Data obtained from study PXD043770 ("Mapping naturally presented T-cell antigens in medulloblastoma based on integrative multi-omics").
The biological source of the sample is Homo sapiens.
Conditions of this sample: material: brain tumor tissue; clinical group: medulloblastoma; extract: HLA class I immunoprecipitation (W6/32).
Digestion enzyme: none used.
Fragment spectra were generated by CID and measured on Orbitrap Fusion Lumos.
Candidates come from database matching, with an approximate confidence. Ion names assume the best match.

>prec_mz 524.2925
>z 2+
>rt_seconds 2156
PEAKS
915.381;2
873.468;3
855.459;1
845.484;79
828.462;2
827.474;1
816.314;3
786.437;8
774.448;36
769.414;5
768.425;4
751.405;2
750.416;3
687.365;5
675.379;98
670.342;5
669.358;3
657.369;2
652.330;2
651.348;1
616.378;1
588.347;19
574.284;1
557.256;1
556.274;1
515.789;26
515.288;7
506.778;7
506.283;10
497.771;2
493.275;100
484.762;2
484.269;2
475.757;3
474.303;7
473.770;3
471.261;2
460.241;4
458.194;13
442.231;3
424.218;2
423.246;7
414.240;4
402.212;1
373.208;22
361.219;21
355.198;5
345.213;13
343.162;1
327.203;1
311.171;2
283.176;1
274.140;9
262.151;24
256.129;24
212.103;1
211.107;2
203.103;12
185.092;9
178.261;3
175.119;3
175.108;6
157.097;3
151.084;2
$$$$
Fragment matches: 175.108: a2+ | 175.119: y1+ | 185.092: b2-H2O+ | 203.103: b2+ | 256.129: b3-H2O+ | 262.151: y2+ | 274.140: b3+ | 343.162: b4-H2O+ | 414.240: y8-H2O++ | 423.246: y8++ | 473.770: y9++ | 515.288: prec-H2O++ | 616.378: y5+ | 768.425: b8-H2O+ | 769.414: b8-NH3+ | 774.448: y7+ | 786.437: b8+ | 827.474: y8-H2O+ | 828.462: y8-NH3+ | 845.484: y8+ | 855.459: b9-H2O+ | 873.468: b9+
Best hit: TTASAQLISR (moderate, 70%)
Precursor neutral mass: 1046.570 Da